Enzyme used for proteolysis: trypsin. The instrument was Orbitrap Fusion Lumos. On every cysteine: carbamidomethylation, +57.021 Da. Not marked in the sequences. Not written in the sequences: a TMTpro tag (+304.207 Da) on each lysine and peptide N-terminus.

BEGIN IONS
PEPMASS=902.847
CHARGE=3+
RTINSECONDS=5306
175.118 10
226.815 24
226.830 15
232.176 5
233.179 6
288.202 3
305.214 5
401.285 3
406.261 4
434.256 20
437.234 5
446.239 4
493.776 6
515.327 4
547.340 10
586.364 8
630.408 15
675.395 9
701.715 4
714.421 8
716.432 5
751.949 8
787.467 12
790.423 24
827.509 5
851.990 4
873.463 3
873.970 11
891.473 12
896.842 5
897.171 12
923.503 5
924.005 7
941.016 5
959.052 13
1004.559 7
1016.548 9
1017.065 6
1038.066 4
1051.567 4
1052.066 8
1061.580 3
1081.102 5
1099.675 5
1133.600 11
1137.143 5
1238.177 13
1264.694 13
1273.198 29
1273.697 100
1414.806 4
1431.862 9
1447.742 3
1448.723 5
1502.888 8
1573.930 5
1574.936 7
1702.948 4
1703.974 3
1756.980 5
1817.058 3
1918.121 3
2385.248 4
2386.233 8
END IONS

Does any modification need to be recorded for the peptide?
No, there is none to report.

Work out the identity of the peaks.
175.118 → y1+
288.202 → y2+
305.214 → cleaved tag
401.285 → y3+
406.261 → a1+
434.256 → b1+
515.327 → y4+
547.340 → b2+
586.364 → y5+
630.408 → y8++
675.395 → b3+
714.421 → y6+
716.432 → y10++
751.949 → y11++
787.467 → y12++
790.423 → b4+
827.509 → y7+
851.990 → y13++
873.463 → b5-H2O+
891.473 → b5+
896.842 → precursor-H2O+++
897.171 → precursor-NH3+++
959.052 → y15++
1004.559 → b6+
1052.066 → b14-H2O++
1133.600 → b7+
1137.143 → y18++
1431.862 → y10+
1502.888 → y11+
1573.930 → y12+
1574.936 → y12+ 13C
1702.948 → y13+

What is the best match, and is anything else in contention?
ELQDTLEAAGDKLQANLLR - secure, 99%